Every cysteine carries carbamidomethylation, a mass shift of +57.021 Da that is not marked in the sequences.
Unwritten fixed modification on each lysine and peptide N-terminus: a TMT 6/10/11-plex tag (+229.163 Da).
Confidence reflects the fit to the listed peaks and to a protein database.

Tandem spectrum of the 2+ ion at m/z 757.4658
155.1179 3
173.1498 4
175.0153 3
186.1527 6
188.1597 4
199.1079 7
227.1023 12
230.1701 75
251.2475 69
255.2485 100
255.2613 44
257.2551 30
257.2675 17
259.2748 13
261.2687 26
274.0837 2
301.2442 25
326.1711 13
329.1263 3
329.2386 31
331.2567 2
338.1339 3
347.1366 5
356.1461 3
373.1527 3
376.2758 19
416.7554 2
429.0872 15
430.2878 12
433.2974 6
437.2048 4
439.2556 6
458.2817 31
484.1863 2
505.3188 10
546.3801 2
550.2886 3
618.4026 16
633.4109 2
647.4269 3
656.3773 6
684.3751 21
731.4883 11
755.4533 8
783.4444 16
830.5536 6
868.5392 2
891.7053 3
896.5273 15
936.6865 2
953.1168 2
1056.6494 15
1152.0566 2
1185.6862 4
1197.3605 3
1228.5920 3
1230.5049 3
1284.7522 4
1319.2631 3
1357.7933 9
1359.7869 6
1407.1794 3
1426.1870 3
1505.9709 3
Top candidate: VEPEVLLEK [near certain, 99%]
Modified residues: only the fixed ones; Monoisotopic mass: 1512.9169 Da; Mass error: +0.1 ppm; Intensity explained: 44%; Backbone bonds with an ion: 7 of 8; Source protein: 3-hydroxyisobutyryl-CoA hydrolase (A0A3Q2EJ06); Location: 30-38; Species: Cyprinodon variegatus; Observed mass: 1512.917 Da; Order not fixed by the main ion series: P3-E4
Ion assignments: 230.1701: intact tag | 301.2442: a_1 | 326.1711: int(PEV) | 329.2386: b_1 | 338.1339: int(EPE-H2O) | 356.1461: int(EPE) | 376.2758: y_1 | 430.2878: a_2 | 439.2556: int(PEVL) | 458.2817: b_2 | 505.3188: y_2 | 618.4026: y_3 | 656.3773: a_4 | 684.3751: b_4 | 731.4883: y_4 | 755.4533: a_5 | 783.4444: b_5 | 830.5536: y_5 | 868.5392: a_6 | 896.5273: b_6 | 1056.6494: y_7 | 1185.6862: y_8

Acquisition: The biological source of the sample is Cyprinodon variegatus. Conditions of this sample: run type: fraction series; material: liver; sex: male; TMT mix: 5 ethinyl estradiol 100 ng/L pools and 5 solvent control (DMSO) pools; time: 7 days exposure. Proteolysis: trypsin. Instrument used: LTQ Orbitrap Elite.